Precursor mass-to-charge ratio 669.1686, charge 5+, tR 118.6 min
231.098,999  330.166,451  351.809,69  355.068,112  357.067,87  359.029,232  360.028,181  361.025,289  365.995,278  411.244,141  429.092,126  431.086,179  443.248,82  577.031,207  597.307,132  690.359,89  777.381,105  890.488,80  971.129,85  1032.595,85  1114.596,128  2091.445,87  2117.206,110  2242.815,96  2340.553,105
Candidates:
- TEVLPVVIRPPTSYVPNHEVFLEKADVHR (60%)
- other (40%)
Precursor neutral mass: 3340.807 Da
Peak assignments: y3 = 411.244; y5 = 597.307; y9 = 1114.596; b2 = 231.098; b3 = 330.166; b4 = 443.248

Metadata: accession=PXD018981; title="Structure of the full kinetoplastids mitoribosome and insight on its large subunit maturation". Organisms in this study: Leishmania tarentolae and Trypanosoma cruzi cruzi. Peptides were generated by digestion with trypsin. MS used: Q Exactive.